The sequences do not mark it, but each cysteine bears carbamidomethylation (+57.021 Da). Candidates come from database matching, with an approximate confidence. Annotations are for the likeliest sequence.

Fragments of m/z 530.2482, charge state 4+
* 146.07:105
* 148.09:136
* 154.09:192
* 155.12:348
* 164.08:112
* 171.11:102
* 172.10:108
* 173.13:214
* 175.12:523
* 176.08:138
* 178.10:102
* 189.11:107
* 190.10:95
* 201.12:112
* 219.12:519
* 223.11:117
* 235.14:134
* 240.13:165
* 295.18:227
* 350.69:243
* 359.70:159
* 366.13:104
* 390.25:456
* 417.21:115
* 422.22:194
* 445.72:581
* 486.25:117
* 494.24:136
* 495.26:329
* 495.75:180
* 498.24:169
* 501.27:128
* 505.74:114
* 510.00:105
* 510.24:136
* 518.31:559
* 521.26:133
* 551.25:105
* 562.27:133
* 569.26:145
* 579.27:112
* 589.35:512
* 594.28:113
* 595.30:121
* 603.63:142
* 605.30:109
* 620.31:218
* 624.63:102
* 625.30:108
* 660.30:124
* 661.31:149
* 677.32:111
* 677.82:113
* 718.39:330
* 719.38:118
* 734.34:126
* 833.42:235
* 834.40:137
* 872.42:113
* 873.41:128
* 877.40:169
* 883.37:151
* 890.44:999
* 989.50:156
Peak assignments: y1 at 175.12, a2 at 219.12, y6+++ at 240.13, y5++ at 295.18, y6-H2O++ at 350.69, y6++ at 359.70, internal-DSY at 366.13, y3 at 390.25, y7++ at 417.21, y8++ at 445.72, y9-H2O++ at 486.25, y9++ at 495.26, y4-NH3 at 501.27, y4 at 518.31, y5 at 589.35, y11++ at 620.31, y17+++ at 624.63, y12++ at 677.82, y6 at 718.39, y7 at 833.42, y15++ at 834.40, y8-H2O at 872.42, y8-NH3 at 873.41, y8 at 890.44, y9 at 989.50
Proposed peptides: {"M[Oxidation]VGM[Oxidation]GQKDSYVGDEAQSKR": "99%"}
Modified residues: oxidation on M1 and oxidation on M4; Formula: C85H140N26O33S2; Calculated mass: 2116.9518 Da; Precursor mass error: +5.6 ppm; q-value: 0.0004; Observed mass: 2116.964 Da

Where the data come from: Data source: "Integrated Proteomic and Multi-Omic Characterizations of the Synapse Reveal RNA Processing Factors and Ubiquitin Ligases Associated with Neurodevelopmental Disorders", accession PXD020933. The study's record names Homo sapiens and Mus musculus. Recorded for this sample: material: cortex; genotype: wild type; treatment: immunoprecipitation with anti-CUL3; time: adult; extract: immunoprecipitate. The enzyme used for digestion was trypsin. Instrument: Q Exactive; fragmentation: HCD.